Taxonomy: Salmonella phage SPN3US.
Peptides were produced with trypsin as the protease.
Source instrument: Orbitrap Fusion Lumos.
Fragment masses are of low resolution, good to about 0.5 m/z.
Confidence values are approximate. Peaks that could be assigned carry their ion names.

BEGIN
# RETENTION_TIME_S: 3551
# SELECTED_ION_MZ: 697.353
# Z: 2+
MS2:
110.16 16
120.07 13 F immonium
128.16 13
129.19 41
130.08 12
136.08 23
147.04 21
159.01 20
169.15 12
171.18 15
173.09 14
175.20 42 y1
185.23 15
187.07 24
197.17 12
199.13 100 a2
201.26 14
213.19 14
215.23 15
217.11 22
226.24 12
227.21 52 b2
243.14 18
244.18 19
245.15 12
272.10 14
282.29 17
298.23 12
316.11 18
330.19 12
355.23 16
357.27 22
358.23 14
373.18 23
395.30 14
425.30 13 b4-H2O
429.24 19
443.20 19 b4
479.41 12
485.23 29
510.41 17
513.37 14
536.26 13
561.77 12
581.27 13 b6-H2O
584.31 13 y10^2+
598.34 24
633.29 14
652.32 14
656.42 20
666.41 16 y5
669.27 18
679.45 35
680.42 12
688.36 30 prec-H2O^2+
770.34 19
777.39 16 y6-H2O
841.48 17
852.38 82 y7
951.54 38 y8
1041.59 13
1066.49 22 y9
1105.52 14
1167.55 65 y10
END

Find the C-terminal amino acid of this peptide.
Arginine, symbol R.

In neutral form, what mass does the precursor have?
Neutral mass = 2 × (m/z − 1.00728) = 1392.691 Da.

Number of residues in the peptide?
12 amino acid residues.

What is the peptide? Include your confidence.
IITDVGETQFDR (99%)

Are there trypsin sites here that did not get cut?
No.